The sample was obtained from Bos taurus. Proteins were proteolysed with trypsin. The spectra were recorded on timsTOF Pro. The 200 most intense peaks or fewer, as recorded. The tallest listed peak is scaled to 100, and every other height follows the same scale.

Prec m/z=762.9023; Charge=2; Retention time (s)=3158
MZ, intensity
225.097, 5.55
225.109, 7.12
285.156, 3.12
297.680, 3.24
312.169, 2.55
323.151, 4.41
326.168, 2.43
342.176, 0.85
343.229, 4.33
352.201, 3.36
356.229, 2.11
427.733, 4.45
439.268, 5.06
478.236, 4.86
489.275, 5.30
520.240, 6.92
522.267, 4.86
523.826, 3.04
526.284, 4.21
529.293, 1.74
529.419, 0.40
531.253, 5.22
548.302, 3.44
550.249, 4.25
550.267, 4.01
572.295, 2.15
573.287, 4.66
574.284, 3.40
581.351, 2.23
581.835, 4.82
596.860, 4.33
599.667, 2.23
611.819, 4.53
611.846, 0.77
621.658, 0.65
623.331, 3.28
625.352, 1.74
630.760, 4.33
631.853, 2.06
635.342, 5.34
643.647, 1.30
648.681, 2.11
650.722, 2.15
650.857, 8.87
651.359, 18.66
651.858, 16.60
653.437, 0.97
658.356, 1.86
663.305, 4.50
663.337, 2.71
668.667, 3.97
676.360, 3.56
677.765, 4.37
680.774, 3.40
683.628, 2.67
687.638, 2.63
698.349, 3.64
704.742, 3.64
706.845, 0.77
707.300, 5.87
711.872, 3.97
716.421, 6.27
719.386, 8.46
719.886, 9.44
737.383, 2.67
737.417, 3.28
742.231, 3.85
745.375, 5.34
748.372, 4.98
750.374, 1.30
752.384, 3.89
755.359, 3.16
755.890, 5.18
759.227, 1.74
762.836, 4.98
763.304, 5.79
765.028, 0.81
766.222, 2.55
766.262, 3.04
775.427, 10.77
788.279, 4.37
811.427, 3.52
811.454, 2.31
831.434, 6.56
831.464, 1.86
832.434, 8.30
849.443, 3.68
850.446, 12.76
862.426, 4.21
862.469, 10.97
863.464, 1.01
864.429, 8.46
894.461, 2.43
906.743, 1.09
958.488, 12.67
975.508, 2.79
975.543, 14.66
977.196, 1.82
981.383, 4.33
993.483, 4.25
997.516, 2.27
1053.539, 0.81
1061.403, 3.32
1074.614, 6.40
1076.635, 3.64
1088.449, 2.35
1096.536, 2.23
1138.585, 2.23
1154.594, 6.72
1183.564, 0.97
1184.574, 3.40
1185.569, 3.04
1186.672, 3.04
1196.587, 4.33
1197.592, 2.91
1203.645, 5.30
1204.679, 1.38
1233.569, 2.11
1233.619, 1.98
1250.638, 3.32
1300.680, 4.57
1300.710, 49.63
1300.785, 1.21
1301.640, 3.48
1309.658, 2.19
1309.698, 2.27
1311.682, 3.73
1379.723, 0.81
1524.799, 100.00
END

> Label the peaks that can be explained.
343.229 -> y3 +PVK, 529.293 -> y5 +GE, 676.360 -> y6 +F, 775.427 -> y7 +V, 862.469 -> y8 +S, 975.543 -> y9 +I, 1074.614 -> y10 +V, 1203.645 -> y11 +E, 1300.710 -> y12 +P, 650.857 -> y12(2+), 719.386 -> y13(2+) +H, 225.097 -> b2 +SH, 550.267 -> b5 +PEV, 663.337 -> b6 +I, 750.374 -> b7 +S, 849.443 -> b8 +V, 1053.539 -> b10 +FG, 658.356 -> y6-H2O, 831.434 -> b8-H2O, 522.267 -> a5, 635.342 -> a6, 1524.799 -> precursor, 326.168 -> int. PEV, 526.284 -> int. PEVIS, 625.352 -> int. PEVISV, 719.886 -> y13(2+) isotope

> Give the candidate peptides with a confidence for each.
SHPEVISVFGEPVK
P(correct): 99%

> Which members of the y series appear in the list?
y3, y5, y6, y7, y8, y9, y10, y11, y12 and y13.